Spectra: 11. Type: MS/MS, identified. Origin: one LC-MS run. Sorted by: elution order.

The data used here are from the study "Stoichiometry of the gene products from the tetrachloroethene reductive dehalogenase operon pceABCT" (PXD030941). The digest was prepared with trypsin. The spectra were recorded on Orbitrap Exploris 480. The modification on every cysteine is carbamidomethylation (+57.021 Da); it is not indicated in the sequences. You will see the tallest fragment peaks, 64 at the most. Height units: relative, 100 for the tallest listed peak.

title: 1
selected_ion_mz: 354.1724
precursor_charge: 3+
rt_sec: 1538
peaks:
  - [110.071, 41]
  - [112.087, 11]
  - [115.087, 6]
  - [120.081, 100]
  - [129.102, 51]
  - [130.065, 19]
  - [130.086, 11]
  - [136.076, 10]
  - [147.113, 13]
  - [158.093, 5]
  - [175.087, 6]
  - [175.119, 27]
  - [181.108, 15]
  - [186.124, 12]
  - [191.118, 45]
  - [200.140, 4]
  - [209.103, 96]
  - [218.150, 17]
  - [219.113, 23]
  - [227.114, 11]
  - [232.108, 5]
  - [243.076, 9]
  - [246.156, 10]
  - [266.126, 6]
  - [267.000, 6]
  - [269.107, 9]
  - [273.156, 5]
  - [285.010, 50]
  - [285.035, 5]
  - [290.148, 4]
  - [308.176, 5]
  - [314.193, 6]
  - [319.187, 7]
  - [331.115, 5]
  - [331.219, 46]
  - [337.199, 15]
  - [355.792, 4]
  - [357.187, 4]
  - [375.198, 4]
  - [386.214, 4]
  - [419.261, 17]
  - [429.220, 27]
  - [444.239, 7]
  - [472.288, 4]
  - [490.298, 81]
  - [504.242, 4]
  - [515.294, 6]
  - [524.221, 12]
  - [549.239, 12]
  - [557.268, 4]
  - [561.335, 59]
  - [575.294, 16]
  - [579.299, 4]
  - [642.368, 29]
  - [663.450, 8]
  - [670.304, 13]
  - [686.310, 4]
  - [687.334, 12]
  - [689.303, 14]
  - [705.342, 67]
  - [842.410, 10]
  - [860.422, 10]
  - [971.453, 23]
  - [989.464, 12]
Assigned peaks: 175.12 y1 +R, 246.16 y2 +A, 375.20 y3 +E, 504.24 y4 +E, 860.42 y7 +RAE, 989.46 y8 +E, 357.19 b3 +AER, 557.27 b5 +AE, 686.31 b6 +E, 158.09 y1-NH3, 842.41 y7-H2O, 971.45 y8-H2O, 112.09 imm(R-NH3)
What it could be:
  AERAEEEAR, probability 90%

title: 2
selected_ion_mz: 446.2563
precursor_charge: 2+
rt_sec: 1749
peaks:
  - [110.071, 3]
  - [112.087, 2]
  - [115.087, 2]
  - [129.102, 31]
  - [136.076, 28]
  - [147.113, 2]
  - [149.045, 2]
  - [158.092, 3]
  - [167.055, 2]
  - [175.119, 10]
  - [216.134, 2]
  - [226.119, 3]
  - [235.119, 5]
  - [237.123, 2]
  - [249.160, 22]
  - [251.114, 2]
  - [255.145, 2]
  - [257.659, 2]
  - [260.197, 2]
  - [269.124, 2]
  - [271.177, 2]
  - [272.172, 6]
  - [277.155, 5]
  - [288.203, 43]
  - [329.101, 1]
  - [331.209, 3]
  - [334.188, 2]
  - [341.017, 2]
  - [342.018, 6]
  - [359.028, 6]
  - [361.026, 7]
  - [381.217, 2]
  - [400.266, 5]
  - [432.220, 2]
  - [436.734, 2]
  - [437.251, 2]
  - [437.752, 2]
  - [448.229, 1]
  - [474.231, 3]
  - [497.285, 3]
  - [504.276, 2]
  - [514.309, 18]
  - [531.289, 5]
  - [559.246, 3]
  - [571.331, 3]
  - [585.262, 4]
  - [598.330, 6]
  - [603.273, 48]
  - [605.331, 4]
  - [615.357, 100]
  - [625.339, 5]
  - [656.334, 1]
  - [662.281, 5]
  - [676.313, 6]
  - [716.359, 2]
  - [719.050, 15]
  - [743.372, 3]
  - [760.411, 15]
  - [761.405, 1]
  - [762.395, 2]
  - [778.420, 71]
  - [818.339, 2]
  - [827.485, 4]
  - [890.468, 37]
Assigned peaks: 175.12 y1 +R, 272.17 y2 +P, 400.27 y3 +K, 514.31 y4 +N, 257.66 y4²⁺, 615.36 y5 +T, 778.42 y6 +Y, 277.16 b2 +IY, 158.09 y1-NH3, 255.15 y2-NH3, 497.29 y4-NH3, 598.33 y5-NH3, 760.41 y6-H2O, 474.23 b4-H2O, 249.16 a2, 437.25 precursor-H2O²⁺, 112.09 imm(R-NH3), 136.08 imm(Y)
What it could be:
  IYTNKPR, probability 99%

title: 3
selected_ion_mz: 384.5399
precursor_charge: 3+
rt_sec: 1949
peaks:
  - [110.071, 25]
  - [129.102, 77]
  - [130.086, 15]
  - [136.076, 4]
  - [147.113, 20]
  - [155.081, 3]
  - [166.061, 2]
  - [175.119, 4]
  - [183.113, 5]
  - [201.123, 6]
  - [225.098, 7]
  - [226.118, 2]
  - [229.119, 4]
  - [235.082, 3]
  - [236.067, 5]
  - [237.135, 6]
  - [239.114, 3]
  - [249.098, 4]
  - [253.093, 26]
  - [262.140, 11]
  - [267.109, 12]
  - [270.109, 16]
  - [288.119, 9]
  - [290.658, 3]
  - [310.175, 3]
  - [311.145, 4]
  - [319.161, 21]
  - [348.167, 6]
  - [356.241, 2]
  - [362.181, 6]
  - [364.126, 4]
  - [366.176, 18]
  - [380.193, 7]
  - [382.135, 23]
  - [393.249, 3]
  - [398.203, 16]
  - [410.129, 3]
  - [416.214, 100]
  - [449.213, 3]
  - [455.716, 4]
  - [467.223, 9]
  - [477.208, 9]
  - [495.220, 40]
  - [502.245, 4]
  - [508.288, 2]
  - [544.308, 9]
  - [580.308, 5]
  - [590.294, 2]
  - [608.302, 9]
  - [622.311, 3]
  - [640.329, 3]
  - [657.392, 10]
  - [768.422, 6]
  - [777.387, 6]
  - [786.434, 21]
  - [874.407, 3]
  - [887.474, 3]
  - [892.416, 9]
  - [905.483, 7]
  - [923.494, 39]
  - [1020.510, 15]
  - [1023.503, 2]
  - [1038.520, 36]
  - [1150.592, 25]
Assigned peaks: 147.11 y1 +K, 262.14 y2 +D, 319.16 y3 +G, 416.21 y4 +P, 544.31 y5 +K, 657.39 y6 +L, 786.43 y7 +E, 923.49 y8 +H, 1038.52 y9 +D, 229.12 b2 +LD, 366.18 b3 +H, 495.22 b4 +E, 608.30 b5 +L, 129.10 y1-H2O, 130.09 y1-NH3, 398.20 y4-H2O, 768.42 y7-H2O, 905.48 y8-H2O, 1020.51 y9-H2O, 348.17 b3-H2O, 477.21 b4-H2O, 590.29 b5-H2O, 201.12 a2, 467.22 a4, 580.31 a5, 155.08 int PG, 225.10 int DH-CO, 239.11 int HE-CO, 249.10 int HE-H2O, 253.09 int DH, 267.11 int HE, 270.11 int PGD, 362.18 int HEL-H2O, 364.13 int DHE-H2O, 380.19 int HEL, 382.14 int DHE, 508.29 int HELK, 110.07 imm(H)
What it could be:
  LDHELKPGDK, probability 99%

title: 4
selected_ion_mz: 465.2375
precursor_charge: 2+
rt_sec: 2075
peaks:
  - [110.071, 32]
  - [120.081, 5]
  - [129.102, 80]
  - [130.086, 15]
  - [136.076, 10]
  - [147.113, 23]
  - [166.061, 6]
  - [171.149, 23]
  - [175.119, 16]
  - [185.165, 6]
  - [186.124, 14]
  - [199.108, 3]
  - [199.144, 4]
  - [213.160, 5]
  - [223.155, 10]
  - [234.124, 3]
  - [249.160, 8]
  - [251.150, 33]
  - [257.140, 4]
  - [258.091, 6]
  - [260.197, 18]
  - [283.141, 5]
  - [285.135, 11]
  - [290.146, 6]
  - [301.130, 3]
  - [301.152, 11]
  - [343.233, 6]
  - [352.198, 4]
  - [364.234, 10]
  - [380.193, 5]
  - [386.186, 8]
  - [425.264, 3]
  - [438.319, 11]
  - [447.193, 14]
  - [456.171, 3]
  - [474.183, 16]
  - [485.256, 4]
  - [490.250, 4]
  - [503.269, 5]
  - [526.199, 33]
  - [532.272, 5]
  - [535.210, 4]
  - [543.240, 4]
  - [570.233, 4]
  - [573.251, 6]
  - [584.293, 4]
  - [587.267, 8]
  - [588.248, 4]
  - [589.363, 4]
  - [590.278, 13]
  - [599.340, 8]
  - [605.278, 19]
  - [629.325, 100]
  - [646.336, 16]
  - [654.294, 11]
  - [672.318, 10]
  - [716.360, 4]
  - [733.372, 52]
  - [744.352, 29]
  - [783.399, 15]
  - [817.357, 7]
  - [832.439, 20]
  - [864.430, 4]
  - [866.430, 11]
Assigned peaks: 175.12 y1 +R, 290.15 y2 +D, 532.27 y4 +LE, 629.33 y5 +P, 744.35 y6 +D, 186.12 b2 +GK, 301.15 b3 +D, 283.14 b3-H2O, 380.19 b4-H2O
What it could be:
  GKDPLEDR, probability 99%

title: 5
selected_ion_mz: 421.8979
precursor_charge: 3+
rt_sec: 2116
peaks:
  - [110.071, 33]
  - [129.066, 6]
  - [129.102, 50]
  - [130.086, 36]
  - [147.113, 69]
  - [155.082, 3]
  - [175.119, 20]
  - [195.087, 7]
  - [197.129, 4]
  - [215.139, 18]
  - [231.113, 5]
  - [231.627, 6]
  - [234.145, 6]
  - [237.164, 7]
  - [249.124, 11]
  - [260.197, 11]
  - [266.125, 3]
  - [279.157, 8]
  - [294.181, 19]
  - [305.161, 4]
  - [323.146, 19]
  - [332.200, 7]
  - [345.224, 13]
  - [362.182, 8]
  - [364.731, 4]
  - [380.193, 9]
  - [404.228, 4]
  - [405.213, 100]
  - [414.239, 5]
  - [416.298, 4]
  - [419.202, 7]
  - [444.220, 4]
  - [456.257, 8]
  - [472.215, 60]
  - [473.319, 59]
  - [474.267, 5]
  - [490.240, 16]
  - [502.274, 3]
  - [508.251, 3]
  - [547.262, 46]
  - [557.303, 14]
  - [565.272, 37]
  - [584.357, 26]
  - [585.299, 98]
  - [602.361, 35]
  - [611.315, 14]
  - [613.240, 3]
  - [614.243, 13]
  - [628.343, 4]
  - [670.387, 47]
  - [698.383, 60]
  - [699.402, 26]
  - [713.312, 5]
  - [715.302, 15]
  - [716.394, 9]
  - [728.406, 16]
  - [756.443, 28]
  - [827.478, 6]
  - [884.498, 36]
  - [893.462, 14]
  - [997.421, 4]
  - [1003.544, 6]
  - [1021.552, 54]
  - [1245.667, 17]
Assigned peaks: 147.11 y1 +K, 416.30 y3 +LR, 473.32 y4 +G, 237.16 y4²⁺, 602.36 y5 +E, 756.44 y7 +GP, 827.48 y8 +A, 414.24 y8²⁺, 884.50 y9 +G, 1021.55 y10 +H, 380.19 b3 +EIH, 508.25 b5 +GA, 565.27 b6 +G, 129.10 y1-H2O, 130.09 y1-NH3, 584.36 y5-H2O, 1003.54 y10-H2O, 502.27 y10-H2O²⁺, 362.18 b3-H2O, 419.20 b4-H2O, 490.24 b5-H2O, 547.26 b6-H2O, 215.14 a2, 129.07 int GA, 155.08 int GP, 195.09 int HG, 266.13 int HGA, 323.15 int HGAG, 456.26 int EGLR, 110.07 imm(H)
What it could be:
  EIHGAGPEGLRK, probability 99%

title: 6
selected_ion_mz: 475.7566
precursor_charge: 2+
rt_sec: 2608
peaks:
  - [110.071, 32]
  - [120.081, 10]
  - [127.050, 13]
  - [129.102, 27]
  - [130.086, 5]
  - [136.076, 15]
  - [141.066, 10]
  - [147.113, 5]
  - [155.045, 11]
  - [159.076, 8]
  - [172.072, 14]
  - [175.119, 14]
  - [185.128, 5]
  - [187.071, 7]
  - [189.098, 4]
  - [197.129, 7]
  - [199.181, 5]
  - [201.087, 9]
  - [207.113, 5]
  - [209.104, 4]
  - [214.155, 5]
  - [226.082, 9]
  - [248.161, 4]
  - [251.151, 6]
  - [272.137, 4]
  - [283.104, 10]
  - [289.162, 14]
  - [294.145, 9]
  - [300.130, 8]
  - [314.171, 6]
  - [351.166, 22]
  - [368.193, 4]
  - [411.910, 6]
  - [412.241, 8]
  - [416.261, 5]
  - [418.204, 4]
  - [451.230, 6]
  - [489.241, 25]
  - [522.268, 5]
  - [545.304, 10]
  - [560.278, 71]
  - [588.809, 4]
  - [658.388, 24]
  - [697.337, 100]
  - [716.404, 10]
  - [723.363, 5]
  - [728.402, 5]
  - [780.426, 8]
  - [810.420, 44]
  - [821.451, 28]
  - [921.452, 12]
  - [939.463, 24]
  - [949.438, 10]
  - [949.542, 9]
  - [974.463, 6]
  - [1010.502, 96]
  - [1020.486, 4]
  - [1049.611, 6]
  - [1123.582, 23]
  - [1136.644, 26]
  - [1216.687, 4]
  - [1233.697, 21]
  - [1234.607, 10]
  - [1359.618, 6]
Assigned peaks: 175.12 y1 +R, 289.16 y2 +N, 716.40 y6, 272.14 y2-NH3, 207.11 a2, 136.08 imm(Y)
What it could be:
  YATNLVNR, probability 90%

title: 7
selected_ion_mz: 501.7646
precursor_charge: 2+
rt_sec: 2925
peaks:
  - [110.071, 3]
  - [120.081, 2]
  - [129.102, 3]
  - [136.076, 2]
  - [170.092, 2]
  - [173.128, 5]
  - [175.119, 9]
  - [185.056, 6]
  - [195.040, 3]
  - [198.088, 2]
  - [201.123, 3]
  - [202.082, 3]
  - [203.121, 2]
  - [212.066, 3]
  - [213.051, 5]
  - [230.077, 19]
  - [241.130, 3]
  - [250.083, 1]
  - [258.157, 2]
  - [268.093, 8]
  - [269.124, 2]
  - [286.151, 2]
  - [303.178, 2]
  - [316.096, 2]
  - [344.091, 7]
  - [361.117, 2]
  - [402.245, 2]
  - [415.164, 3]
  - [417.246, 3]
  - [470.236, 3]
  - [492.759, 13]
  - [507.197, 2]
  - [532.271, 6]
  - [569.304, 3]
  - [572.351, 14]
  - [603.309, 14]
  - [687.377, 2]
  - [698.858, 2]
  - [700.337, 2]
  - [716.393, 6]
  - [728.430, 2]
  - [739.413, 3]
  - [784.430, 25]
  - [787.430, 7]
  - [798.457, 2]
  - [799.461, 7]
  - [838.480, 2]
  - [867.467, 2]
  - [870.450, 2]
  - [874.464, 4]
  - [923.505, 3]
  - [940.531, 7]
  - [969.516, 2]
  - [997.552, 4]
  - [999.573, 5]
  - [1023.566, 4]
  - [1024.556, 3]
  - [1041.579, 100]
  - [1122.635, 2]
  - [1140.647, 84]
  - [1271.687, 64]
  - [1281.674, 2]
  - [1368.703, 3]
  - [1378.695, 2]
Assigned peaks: 175.12 y1 +R, 417.25 y3 +IE, 532.27 y4 +D, 603.31 y5 +A, 716.39 y6 +L, 787.43 y7 +A, 874.46 y8 +S, 286.15 y2-H2O, 198.09 b2-H2O, 269.12 b3-H2O, 492.76 precursor-H2O²⁺
What it could be:
  QSALADIER, probability 90%
Further peaks fit a co-eluting peptide: DNMVTRPDGLVQR (3+, m/z 500.92): 230.08 b2, 303.18 y2, 361.12 b3, 402.25 y3, 572.35 y5, 687.38 y6, 784.43 y7, 940.53 y8, 1041.58 y9, 1140.65 y10, 1271.69 y11

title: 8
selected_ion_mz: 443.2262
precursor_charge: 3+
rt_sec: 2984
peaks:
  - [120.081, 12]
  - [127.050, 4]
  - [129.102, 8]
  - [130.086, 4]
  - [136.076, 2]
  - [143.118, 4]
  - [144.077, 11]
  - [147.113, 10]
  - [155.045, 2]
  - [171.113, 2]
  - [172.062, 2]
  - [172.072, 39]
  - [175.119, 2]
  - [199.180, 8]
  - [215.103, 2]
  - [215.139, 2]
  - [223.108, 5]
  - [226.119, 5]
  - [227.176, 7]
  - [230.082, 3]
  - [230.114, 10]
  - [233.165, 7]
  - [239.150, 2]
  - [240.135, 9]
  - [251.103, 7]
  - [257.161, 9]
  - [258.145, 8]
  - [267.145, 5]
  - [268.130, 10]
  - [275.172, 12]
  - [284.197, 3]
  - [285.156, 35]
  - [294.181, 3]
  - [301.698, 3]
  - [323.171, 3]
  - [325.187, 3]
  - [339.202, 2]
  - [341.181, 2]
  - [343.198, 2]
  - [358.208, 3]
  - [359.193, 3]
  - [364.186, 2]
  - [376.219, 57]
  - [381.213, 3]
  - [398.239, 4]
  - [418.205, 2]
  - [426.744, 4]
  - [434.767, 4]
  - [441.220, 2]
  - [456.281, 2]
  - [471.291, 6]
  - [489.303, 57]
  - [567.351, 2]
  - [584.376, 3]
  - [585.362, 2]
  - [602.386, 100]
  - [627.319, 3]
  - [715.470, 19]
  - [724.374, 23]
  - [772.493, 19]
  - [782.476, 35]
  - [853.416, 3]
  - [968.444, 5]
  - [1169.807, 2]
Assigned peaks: 175.12 y1 +R, 441.22 y3 +HE, 627.32 y5 +SV, 724.37 y6 +P, 853.42 y7 +E, 968.44 y8 +D, 418.21 y7-H2O²⁺, 233.17 a2, 120.08 imm(F)
What it could be:
  FIVDEPSVHER, probability 90%
Further peaks fit a co-eluting peptide: NGLLITQK (2+, m/z 443.77): 147.11 y1, 172.07 b2, 275.17 y2, 285.16 b3, 376.22 y3, 398.24 b4, 489.30 y4, 602.39 y5, 715.47 y6, 772.49 y7

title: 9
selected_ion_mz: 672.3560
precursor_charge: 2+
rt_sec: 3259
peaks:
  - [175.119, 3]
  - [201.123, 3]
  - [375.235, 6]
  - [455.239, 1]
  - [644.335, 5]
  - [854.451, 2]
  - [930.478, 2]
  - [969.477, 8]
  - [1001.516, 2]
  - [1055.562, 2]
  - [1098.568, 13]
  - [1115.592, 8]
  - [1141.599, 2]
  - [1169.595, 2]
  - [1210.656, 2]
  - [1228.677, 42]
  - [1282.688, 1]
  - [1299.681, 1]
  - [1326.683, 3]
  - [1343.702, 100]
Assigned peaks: 175.12 y1 +R, 375.24 y3 +TV, 644.34 y6 +PGD, 1115.59 y10, 1228.68 y11 +L, 854.45 b8, 969.48 b9 +D, 1169.60 b11 +TV, 930.48 y8-NH3, 1001.52 y9-NH3, 1098.57 y10-NH3, 201.12 a2, 1141.60 a11, 1343.70 precursor
What it could be:
  DLPAFRPGDTVR, probability 99%

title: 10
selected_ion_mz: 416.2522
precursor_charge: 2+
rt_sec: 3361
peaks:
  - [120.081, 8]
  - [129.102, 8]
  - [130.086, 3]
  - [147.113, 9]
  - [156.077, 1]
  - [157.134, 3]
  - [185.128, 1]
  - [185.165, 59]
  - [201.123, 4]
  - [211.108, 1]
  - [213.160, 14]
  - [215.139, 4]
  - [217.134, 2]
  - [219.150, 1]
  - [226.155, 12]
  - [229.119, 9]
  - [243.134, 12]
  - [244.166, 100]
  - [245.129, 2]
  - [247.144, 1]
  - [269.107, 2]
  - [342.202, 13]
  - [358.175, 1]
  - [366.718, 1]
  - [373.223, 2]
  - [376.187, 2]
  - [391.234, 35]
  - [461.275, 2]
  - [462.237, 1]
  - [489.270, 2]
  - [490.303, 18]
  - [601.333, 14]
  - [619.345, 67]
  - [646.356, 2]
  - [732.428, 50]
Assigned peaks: 147.11 y1 +K, 244.17 y2 +P, 391.23 y3 +F, 490.30 y4 +V, 619.35 y5 +E, 732.43 y6 +L, 366.72 y6²⁺, 213.16 b2 +VL, 342.20 b3 +E, 129.10 y1-H2O, 130.09 y1-NH3, 226.16 y2-H2O, 373.22 y3-H2O, 601.33 y5-H2O, 185.17 a2, 201.12 int EV-CO, 211.11 int EV-H2O, 215.14 int LE-CO, 217.13 int FP-CO, 219.15 int VF-CO, 229.12 int EV, 243.13 int LE, 245.13 int FP, 247.14 int VF, 358.18 int EVF-H2O, 376.19 int EVF, 489.27 int LEVF, 120.08 imm(F)
What it could be:
  VLEVFPK, probability 99%

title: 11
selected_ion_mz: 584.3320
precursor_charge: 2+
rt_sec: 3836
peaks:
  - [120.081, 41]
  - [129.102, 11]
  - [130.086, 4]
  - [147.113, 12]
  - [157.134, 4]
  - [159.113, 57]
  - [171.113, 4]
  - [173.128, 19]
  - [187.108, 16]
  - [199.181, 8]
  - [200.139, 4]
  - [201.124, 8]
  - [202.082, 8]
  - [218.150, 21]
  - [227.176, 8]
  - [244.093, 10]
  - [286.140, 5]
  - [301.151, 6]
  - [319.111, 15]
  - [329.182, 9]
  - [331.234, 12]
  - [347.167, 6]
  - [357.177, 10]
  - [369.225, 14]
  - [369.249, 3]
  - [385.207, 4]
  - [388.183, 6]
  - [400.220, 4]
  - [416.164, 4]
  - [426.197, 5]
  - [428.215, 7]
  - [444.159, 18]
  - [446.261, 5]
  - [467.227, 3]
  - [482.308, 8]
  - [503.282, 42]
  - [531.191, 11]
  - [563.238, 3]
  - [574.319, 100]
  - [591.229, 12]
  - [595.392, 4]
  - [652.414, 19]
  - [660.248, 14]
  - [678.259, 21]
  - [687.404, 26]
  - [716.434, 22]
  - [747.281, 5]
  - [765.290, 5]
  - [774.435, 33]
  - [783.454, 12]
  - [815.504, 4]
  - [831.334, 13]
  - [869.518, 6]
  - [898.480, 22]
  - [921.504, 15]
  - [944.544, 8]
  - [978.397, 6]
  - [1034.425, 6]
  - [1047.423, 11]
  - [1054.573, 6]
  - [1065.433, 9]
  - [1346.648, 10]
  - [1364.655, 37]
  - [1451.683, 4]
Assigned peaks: 369.23 y3 +PPR, 482.31 y4 +L, 595.39 y5 +I, 652.41 y6 +G, 783.45 y7 +M, 898.48 y8 +D, 1054.57 y10 +GV, 171.11 b2 +LG, 385.21 b4 +VD
What it could be:
  LGVDMGILPPR, probability 90%